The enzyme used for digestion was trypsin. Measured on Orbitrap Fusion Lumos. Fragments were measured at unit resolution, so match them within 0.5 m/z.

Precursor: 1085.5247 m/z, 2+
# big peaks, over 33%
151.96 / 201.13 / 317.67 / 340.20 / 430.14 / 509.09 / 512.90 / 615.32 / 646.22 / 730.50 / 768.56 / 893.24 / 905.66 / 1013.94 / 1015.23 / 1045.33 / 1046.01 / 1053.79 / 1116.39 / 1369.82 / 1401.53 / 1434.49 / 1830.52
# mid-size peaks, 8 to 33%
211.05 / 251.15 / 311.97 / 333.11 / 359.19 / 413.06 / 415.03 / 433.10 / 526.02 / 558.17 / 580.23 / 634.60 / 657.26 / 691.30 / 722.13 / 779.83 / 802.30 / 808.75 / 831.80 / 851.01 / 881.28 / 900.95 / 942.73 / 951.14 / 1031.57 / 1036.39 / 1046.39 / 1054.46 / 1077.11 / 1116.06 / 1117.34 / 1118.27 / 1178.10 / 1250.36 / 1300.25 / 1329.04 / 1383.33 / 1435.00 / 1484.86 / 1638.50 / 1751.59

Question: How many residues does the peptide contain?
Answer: It contains 21 residues.

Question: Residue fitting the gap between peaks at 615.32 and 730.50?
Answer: The peaks are 115.18 apart, matching aspartate (D) with residue mass 115.03.

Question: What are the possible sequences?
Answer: {"LPEPNAM[Oxidation]TLATVDADGQPSAR": 0.99}

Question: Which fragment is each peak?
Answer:
mz,ion
1401.53,y14
1830.52,y18
1015.23,y10
615.32,y6
430.14,y4
1116.39,y11
340.20,b3
730.50,y7
1369.82,b13
1054.46,b10
311.97,a3
1117.34,y11 isotope
333.11,y3
211.05,b2
1036.39,b10-H2O
413.06,y4-NH3
558.17,y5

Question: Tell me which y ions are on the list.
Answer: y3, y4, y5, y6, y7, y10, y11, y14 and y18.